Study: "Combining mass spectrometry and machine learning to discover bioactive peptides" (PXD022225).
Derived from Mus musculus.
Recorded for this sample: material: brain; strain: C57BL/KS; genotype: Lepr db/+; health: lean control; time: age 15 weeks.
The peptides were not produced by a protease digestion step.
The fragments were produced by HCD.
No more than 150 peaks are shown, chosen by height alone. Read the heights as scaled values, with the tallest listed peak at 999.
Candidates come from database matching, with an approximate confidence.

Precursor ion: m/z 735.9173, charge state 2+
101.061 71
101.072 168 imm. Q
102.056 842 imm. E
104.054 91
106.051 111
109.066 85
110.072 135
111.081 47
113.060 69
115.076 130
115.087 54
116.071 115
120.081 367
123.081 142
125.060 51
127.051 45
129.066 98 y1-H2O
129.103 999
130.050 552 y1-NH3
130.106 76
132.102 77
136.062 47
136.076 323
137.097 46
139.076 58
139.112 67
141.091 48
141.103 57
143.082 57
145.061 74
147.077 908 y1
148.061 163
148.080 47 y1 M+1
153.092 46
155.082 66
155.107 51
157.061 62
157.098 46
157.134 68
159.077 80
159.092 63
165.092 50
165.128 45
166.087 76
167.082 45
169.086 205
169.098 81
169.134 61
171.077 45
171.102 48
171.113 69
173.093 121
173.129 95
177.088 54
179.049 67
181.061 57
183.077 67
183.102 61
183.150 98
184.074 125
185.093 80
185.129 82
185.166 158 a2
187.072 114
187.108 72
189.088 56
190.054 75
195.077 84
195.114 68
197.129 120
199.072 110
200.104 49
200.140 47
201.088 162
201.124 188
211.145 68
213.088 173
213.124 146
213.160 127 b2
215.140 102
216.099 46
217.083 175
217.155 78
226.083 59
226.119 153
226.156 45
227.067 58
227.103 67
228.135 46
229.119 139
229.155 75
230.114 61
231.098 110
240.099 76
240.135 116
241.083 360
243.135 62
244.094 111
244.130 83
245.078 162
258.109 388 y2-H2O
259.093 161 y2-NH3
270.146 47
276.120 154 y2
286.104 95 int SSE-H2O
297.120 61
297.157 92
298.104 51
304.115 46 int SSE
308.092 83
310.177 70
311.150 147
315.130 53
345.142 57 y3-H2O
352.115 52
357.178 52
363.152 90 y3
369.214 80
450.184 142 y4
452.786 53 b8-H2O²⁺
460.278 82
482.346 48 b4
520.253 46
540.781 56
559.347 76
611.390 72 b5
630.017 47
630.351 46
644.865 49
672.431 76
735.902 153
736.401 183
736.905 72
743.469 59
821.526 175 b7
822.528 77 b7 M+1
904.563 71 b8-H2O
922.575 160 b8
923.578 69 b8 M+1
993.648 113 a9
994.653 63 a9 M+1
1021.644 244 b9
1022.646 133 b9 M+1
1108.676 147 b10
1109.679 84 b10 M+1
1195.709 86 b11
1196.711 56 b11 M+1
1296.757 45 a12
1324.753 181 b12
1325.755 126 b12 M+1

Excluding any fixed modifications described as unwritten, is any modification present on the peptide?
No, there is none to report.

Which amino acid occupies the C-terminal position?
Glutamine (Q).

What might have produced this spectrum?
IVLREPITVSSEQ
Reliability: confident

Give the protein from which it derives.
Carbonic anhydrase 2 (Ca2, P00920), residues 209 to 221.

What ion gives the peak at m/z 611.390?
The signal at m/z 611.390 corresponds to b5, namely the first 5 residues (IVLRE), charge 1+.

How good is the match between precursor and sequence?
Calculated m/z: 735.9118; error: +7.5 ppm.